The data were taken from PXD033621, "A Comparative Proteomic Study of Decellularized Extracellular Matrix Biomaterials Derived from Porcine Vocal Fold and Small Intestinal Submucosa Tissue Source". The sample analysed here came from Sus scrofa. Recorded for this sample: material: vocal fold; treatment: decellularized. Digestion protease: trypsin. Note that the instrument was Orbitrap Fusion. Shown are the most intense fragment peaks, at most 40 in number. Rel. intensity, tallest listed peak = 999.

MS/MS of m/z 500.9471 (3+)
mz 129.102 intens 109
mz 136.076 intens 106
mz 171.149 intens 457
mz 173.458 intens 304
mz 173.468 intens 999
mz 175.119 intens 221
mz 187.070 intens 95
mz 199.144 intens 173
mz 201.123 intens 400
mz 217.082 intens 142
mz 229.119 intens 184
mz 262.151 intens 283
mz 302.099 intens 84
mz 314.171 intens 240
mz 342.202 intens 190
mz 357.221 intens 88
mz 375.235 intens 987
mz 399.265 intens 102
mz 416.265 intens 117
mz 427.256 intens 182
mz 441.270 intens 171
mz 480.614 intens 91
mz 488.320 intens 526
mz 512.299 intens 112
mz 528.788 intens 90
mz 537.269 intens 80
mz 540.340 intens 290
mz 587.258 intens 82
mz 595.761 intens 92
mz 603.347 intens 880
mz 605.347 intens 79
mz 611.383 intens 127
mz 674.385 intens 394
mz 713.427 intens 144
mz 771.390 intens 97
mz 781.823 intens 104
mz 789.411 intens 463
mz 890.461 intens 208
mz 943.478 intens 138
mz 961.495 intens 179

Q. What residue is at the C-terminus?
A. That is arginine (R).

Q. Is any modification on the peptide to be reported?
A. Modifications to report: none.

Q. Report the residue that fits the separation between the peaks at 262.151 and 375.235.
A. Delta = 113.084; match: leucine or isoleucine (L/I) (residue mass 113.084).

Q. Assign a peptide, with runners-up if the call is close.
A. VVDLLATDADIISR 99%

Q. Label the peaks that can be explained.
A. 171.149 = a2, 175.119 = y1, 187.070 = DA internal, 199.144 = b2, 201.123 = IS internal, 217.082 = TD internal, 229.119 = DL internal, 262.151 = y2, 302.099 = DAD internal, 314.171 = b3, 342.202 = DLL internal, 357.221 = y3-H2O, 375.235 = y3, 427.256 = b4, 441.270 = VDLL internal, 488.320 = y4, 528.788 = y10-H2O²⁺, 540.340 = b5, 603.347 = y5, 611.383 = b6, 674.385 = y6, 789.411 = y7, 890.461 = y8, 943.478 = y9-H2O, 961.495 = y9

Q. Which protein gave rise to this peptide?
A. Adenylosuccinate synthetase isozyme 1 (ADSS1, A4Z6H0), residues 49 to 62 (other genes whose proteins hold it: 1).